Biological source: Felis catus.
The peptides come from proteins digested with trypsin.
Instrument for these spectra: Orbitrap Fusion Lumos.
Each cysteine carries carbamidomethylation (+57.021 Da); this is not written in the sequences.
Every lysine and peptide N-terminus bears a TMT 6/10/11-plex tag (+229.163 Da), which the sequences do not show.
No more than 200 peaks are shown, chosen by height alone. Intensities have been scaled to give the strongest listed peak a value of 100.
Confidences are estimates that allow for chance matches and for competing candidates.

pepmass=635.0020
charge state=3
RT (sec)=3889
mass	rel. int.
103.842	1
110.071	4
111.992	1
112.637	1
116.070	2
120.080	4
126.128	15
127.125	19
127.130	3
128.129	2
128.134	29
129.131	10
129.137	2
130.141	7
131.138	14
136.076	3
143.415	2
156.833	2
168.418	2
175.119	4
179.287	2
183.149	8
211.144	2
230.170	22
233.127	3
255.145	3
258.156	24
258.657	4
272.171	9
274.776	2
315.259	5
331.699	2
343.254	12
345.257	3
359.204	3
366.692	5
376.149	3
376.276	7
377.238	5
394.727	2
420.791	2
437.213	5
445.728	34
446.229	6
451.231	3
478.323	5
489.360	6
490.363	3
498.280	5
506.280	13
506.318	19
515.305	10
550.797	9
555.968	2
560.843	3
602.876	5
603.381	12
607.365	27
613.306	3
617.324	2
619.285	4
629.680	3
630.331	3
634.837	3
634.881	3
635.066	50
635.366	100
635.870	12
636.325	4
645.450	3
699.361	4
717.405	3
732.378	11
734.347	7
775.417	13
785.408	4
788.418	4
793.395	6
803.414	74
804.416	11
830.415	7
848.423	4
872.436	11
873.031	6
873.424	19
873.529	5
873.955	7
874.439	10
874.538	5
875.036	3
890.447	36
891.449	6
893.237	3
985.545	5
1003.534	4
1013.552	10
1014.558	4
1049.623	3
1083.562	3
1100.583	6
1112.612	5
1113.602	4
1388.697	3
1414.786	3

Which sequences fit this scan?
FEEPAPLPYDSRPR [99%]

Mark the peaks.
175.12 y1, 272.17 y2, 515.31 y4, 258.16 y4++, 630.33 y5, 793.40 y6, 890.45 y7, 445.73 y7++, 1003.53 y8, 1100.58 y9, 550.80 y9++, 699.36 y12++, 377.24 b1, 506.28 b2, 732.38 b4, 803.41 b5, 1013.55 b7, 1388.70 b10, 255.15 y2-NH3, 498.28 y4-NH3, 613.31 y5-NH3, 872.44 y7-H2O, 873.42 y7-NH3, 437.21 y7-NH3++, 1083.56 y9-NH3, 785.41 b5-H2O, 775.42 a5, 183.15 internal PL-CO, 211.14 internal PL, 376.15 internal PYD, 619.29 internal PYDSR, 120.08 F immonium, 136.08 Y immonium, 230.17 whole tag, 126.13 reporter, 127.13 reporter, 127.13 reporter, 128.13 reporter, 128.13 reporter, 129.13 reporter, 129.14 reporter, 130.14 reporter, 131.14 reporter, 258.66 y4++ 13C, 446.23 y7++ 13C, 804.42 b5 13C, 891.45 y7 13C, 1014.56 b7 13C

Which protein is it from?
Tight junction protein 1 (TJP1, A0ABI7WLL3), residues 1358 to 1371.

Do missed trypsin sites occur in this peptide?
It has none.